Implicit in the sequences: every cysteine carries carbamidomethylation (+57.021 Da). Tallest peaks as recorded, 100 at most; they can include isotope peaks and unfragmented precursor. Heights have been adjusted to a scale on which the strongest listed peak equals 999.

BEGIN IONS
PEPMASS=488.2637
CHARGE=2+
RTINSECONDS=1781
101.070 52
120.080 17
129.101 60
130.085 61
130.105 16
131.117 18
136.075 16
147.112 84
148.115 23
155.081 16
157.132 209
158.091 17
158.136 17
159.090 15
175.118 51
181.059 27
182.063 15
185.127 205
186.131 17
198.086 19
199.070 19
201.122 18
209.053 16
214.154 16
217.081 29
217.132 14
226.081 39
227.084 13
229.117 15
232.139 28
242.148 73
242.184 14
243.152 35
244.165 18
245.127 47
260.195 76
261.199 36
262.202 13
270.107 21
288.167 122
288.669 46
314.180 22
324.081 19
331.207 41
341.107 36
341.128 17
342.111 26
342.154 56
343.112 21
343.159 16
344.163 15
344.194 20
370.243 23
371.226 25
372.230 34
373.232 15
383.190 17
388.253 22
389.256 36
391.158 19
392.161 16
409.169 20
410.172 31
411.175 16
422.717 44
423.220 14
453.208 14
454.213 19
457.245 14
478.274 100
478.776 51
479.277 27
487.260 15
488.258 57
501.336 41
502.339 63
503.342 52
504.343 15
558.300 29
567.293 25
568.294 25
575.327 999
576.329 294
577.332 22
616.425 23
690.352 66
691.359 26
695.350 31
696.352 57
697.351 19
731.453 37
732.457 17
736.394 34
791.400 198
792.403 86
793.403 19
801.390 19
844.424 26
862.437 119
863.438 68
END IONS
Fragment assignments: y1 +R = 175.118, y2 +G = 232.139, y3 +V = 331.207, y4 +F = 478.274, y5 +P = 575.327, y5^2+ = 288.167, y6 +D = 690.352, y7 +T = 791.400, y8 +A = 862.437, b2 +IA = 185.127, y1-17 = 158.091, y3-17 = 314.180, y5-17 = 558.300, y8-18 = 844.424, y8-18^2+ = 422.717, b4-18 = 383.190, a2 = 157.132, internal-TD-18 = 199.070, internal-TD = 217.081, internal-PF-28 = 217.132, internal-PF = 245.127, internal-PFV = 344.194, imm. F = 120.080, a2 iso1 = 158.136, b2 iso1 = 186.131, y5^2+ iso1 = 288.669, y8-18^2+ iso1 = 423.220, y4 iso1 = 479.277, y5 iso1 = 576.329, y5 iso2 = 577.332, y6 iso1 = 691.359, y7 iso1 = 792.403, y7 iso2 = 793.403, y8 iso1 = 863.438
Top candidate: IATDPFVGR
Estimated confidence: 99%
Alternative assignments: nothing close
Chemical formula: C44H70N12O13
Share of listed intensity explained: 62%
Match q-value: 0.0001
Observed mass: 974.513 Da

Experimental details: The material is from Flavobacterium johnsoniae UW101. Recorded for this sample: strain: UW101; material: soluble fraction; extract: SDS-PAGE gel bands, trypsin digest. Proteins were subjected to digestion with trypsin. Acquisition instrument: Orbitrap Fusion Lumos.